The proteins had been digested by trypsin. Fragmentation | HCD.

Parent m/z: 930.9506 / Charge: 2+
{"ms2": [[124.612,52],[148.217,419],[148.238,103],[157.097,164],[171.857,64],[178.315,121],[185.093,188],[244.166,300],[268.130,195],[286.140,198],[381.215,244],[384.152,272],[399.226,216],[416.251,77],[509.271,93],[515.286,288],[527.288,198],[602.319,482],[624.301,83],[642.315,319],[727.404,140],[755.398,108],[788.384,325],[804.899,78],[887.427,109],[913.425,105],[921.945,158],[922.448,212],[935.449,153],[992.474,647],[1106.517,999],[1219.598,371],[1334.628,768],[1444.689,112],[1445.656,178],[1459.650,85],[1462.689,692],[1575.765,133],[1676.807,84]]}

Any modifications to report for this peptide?
Negative.

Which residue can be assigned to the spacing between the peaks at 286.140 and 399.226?
Spacing 113.086 -> leucine or isoleucine (L/I), residue mass 113.084.

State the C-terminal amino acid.
Residue: lysine (K).

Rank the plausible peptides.
* SPTLQDINGFADSPSSPK (confidence 99%)

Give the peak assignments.
244.166 -> y2; 515.286 -> y5; 602.319 -> y6; 788.384 -> y8; 935.449 -> y9; 992.474 -> y10; 1106.517 -> y11; 1219.598 -> y12; 1334.628 -> y13; 1462.689 -> y14; 1575.765 -> y15; 1676.807 -> y16; 185.093 -> b2; 286.140 -> b3; 399.226 -> b4; 527.288 -> b5; 642.315 -> b6; 755.398 -> b7; 1444.689 -> y14-H2O; 1445.656 -> y14-NH3; 268.130 -> b3-H2O; 381.215 -> b4-H2O; 509.271 -> b5-H2O; 624.301 -> b6-H2O; 157.097 -> a2; 727.404 -> a7; 921.945 -> precursor-H2O++; 922.448 -> precursor-NH3++

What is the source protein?
Arf GTPase activating protein (AAT19DRAFT_12444, A0A2T0AG95, Rhodotorula toruloides), residues 565 to 582 (not unique: other genes encoding it, 1).